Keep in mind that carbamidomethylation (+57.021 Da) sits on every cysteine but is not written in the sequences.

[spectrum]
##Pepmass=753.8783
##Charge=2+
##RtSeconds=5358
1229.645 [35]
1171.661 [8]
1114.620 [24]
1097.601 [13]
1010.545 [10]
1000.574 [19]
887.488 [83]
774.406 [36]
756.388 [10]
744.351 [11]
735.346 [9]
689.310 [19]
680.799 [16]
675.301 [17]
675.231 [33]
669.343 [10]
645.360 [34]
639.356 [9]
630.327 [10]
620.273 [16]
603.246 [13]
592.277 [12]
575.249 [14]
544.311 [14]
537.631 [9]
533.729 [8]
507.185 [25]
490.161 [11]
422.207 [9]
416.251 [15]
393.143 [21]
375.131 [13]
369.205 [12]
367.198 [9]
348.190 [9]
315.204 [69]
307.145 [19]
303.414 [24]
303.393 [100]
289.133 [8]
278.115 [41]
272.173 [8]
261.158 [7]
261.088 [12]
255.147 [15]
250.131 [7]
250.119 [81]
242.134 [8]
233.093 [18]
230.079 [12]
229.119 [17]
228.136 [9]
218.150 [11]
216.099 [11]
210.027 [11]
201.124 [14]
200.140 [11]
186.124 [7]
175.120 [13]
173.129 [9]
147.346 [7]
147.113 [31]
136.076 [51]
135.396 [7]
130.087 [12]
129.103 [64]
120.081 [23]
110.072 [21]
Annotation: y1 (147.11), y2 (218.15), y3 (315.20), y4 (416.25), y6 (544.31), y7 (645.36), y8 (774.41), y9 (887.49), y10 (1000.57), y11 (1114.62), y12 (1229.65), b2 (278.12), b3 (393.14), b4 (507.19), b5 (620.27), y1-H2O (129.10), y1-NH3 (130.09), y2-H2O (200.14), y2-NH3 (201.12), y8-H2O (756.39), b2-NH3 (261.09), b3-H2O (375.13), b4-NH3 (490.16), b5-NH3 (603.25), a2 (250.12), a5 (592.28), int(NI) (228.14), int(DN) (230.08), immonium Y (136.08)
Leading candidate: NYDNILETGATPAK
Probability: 99%
Mods: none
Precursor mass error: +3.9 ppm
Share of listed intensity explained: 58%
Bond coverage: 11 of 13
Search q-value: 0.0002
From protein: Glycine N-methyltransferase (Gnmt, Q9VG42)
Position in protein: 182-195
Neutral mass: 1505.742 Da
Order taken from the database: N1-Y2, G9-A10

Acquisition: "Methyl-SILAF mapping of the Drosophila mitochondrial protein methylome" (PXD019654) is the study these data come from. organism=Drosophila melanogaster. Digested with trypsin. Peptides were fragmented with HCD.